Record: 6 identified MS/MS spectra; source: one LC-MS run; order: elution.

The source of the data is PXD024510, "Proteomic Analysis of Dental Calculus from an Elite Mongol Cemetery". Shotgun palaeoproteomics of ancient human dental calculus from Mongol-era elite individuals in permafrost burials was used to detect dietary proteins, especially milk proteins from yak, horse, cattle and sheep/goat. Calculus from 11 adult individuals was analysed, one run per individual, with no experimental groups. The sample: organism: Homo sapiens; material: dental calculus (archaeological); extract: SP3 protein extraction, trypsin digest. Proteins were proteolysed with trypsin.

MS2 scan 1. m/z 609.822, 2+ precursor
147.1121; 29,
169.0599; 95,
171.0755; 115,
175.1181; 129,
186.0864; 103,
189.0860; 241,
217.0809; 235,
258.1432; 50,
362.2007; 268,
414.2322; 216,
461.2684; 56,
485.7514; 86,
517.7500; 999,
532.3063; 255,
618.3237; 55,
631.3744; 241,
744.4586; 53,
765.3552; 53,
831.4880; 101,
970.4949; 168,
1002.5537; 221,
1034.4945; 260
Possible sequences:
1. SEGNSLVAVSQK: 0.99
Bond coverage: 8 of 11; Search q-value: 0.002
Annotation: 147.1121 = y1 | 362.2007 = y3 | 461.2684 = y4 | 532.3063 = y5 | 631.3744 = y6 | 744.4586 = y7 | 831.4880 = y8 | 1002.5537 = y10 | 217.0809 = b2 | 258.1432 = y2-NH3 | 189.0860 = a2 | 414.2322 = NSLV internal

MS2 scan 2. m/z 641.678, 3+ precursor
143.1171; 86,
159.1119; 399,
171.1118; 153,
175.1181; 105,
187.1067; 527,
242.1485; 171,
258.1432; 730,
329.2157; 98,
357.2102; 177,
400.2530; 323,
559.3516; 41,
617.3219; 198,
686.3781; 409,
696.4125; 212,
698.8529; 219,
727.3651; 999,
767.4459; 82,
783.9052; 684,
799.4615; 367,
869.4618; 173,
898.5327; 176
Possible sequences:
1. SVAVIGYGSQGHAHALSLR: 0.99
Bond coverage: 10 of 18; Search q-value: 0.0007
Annotation: 175.1181 = y1 | 559.3516 = y5 | 696.4125 = y6 | 767.4459 = y7 | 617.3219 = y12++ | 698.8529 = y13++ | 727.3651 = y14++ | 783.9052 = y15++ | 187.1067 = b2 | 258.1432 = b3 | 357.2102 = b4 | 159.1119 = a2 | 329.2157 = a4 | 143.1171 = VA-CO internal | 171.1118 = VA internal

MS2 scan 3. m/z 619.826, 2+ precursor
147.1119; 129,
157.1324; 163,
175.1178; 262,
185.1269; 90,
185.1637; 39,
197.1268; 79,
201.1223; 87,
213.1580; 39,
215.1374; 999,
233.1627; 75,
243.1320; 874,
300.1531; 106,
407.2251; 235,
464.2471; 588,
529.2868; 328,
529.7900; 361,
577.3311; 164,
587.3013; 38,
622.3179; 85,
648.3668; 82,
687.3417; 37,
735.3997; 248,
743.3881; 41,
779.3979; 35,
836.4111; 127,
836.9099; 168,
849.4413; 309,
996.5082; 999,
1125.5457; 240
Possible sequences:
1. IEFNSALGPYK: 0.99
Bond coverage: 9 of 10; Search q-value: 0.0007
Annotation: 147.1119 = y1 | 407.2251 = y3 | 464.2471 = y4 | 577.3311 = y5 | 648.3668 = y6 | 735.3997 = y7 | 849.4413 = y8 | 996.5082 = y9 | 1125.5457 = y10 | 243.1320 = b2 | 215.1374 = a2 | 157.1324 = AL-CO internal | 185.1269 = AL internal

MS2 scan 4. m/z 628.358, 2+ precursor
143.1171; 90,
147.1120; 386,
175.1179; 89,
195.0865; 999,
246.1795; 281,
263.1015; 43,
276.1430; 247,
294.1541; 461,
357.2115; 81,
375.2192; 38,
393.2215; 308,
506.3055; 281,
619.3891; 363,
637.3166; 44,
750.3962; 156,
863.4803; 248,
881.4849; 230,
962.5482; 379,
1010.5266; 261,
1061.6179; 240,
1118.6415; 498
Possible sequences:
1. HGVVLIFDEVK: 0.99
Bond coverage: 9 of 10; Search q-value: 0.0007
Annotation: 147.1120 = y1 | 246.1795 = y2 | 375.2192 = y3 | 637.3166 = y5 | 750.3962 = y6 | 863.4803 = y7 | 962.5482 = y8 | 1061.6179 = y9 | 1118.6415 = y10 | 195.0865 = b2 | 294.1541 = b3 | 393.2215 = b4 | 506.3055 = b5 | 619.3891 = b6 | 881.4849 = b8 | 1010.5266 = b9 | 357.2115 = y3-H2O | 276.1430 = b3-H2O | 263.1015 = FD internal

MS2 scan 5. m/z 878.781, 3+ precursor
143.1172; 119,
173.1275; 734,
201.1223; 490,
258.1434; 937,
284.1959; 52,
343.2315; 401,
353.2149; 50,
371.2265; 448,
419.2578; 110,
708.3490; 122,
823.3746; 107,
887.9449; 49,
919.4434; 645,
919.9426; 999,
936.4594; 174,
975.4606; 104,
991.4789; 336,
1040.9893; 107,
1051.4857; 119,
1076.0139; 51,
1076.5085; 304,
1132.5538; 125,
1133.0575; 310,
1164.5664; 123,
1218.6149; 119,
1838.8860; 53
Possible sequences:
1. SIGIIANQPSVM[+15.9949]SGVLDIDSSDKGSK: 0.90
Bond coverage: 11 of 25; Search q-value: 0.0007
Annotation: 419.2578 = y4 | 708.3490 = y7 | 823.3746 = y8 | 936.4594 = y9 | 1051.4857 = y10 | 1164.5664 = y11 | 919.4434 = y18++ | 1076.0139 = y21++ | 1132.5538 = y22++ | 201.1223 = b2 | 258.1434 = b3 | 371.2265 = b4 | 353.2149 = b4-H2O | 173.1275 = a2 | 343.2315 = a4 | 284.1959 = IGI internal | 919.9426 = y18++ isotope | 1133.0575 = y22++ isotope

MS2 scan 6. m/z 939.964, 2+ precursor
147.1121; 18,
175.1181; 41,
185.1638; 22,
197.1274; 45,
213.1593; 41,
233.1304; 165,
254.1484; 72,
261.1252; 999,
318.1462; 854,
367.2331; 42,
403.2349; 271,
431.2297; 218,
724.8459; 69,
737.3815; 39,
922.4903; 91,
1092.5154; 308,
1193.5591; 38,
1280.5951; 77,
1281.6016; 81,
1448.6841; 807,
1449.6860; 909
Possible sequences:
1. M[+15.9949]LGLPASTPEEGVESFAK: 0.90
Bond coverage: 8 of 17; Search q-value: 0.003
Annotation: 147.1121 = y1 | 737.3815 = y7 | 1092.5154 = y10 | 1193.5591 = y11 | 1280.5951 = y12 | 1448.6841 = y14 | 724.8459 = y14++ | 261.1252 = b2 | 318.1462 = b3 | 431.2297 = b4 | 197.1274 = b2-CH4SO | 254.1484 = b3-CH4SO | 367.2331 = b4-CH4SO | 233.1304 = a2 | 403.2349 = a4 | 1281.6016 = y12 isotope | 1449.6860 = y14 isotope